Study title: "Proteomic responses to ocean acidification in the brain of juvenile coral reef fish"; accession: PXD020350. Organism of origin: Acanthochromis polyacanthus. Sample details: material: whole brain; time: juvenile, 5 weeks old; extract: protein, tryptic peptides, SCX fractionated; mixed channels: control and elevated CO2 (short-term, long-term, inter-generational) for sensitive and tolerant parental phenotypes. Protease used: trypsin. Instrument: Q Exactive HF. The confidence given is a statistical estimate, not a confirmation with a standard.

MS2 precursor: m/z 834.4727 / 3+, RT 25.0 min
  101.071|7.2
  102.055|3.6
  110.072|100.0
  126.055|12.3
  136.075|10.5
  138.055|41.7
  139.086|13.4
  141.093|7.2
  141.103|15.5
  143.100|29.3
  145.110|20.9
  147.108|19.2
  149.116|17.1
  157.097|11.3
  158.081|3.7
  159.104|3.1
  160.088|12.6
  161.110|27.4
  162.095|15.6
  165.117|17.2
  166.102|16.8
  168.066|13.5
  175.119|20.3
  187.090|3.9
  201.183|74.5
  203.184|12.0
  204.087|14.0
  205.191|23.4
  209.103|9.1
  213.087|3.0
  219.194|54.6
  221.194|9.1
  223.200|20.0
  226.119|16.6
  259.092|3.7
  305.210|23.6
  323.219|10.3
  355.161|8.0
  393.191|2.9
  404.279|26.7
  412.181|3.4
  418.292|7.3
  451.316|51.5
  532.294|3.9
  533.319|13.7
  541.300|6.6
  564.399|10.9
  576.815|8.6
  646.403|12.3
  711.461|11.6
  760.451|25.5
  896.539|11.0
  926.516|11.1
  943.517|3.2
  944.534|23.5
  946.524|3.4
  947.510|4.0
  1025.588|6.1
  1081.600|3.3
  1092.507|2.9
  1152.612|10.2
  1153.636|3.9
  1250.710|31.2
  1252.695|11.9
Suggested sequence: (+304.21)-VEINPSHAVPQEGQFLK(+304.21) (99%)
Modifications: an iTRAQ 8-plex tag on the N-terminus and an iTRAQ 8-plex tag on K17
Bonds covered: 14 of 16
Measured neutral mass: 2500.396 Da
Stretches of unproven order: P5-S6, G13-Q14
Peak assignments: {"Imm-Q": 101.071, "Imm-E": 102.055, "Imm-H": 110.072, "tag ion": 305.210, "internal PQE": 355.161, "b1": 404.279, "internal PQEG": 412.181, "y1": 451.316, "b7-H2O²⁺": 532.294, "b2": 533.319, "b7²⁺": 541.300, "y2": 564.399, "b8²⁺": 576.815, "b3": 646.403, "y3": 711.461, "b4": 760.451, "y5": 896.539, "b6-H2O": 926.516, "b6": 944.534, "y6": 1025.588, "b7": 1081.600, "b8": 1152.612, "y7": 1153.636, "y8": 1250.710}